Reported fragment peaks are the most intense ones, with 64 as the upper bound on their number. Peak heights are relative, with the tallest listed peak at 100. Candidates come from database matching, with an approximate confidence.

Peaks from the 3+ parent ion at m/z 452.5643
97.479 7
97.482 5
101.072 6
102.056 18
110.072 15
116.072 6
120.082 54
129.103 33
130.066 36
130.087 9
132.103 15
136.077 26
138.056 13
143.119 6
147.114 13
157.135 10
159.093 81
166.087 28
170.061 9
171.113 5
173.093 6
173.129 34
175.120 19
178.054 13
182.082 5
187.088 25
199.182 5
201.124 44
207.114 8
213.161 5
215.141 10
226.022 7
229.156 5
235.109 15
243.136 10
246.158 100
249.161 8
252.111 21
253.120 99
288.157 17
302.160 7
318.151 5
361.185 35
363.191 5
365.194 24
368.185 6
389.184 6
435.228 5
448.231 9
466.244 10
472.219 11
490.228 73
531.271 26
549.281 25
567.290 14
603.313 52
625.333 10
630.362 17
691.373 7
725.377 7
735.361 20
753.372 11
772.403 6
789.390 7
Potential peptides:
1. NHLTTWLEDAR (confidence 0.99)
Precursor mass error: +6.0 ppm | Matched intensity: 47% | Bonds covered: 9 of 10 | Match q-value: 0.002 | Stretches of unproven order: N1-H2
Peak identities:
| m/z | ion |
|---|---|
| 102.056 | imm(E) |
| 110.072 | imm(H) |
| 159.093 | imm(W) |
| 175.120 | y1 |
| 215.141 | LT internal |
| 243.136 | LE internal |
| 246.158 | y2 |
| 252.111 | b2 |
| 302.160 | y5++ |
| 361.185 | y3 |
| 365.194 | b3 |
| 368.185 | b6-H2O++ |
| 389.184 | TTW internal |
| 448.231 | b4-H2O |
| 466.244 | b4 |
| 472.219 | y4-H2O |
| 490.228 | y4 |
| 549.281 | b5-H2O |
| 567.290 | b5 |
| 603.313 | y5 |
| 725.377 | a6 |
| 735.361 | b6-H2O |
| 753.372 | b6 |
| 789.390 | y6 |

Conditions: Sample conditions: organism: Montipora capitata; material: skeletal matrix; treatment: non-bleached. The digesting enzyme was trypsin. The peptide ions were fragmented by HCD; the mass spectrometer was Q Exactive.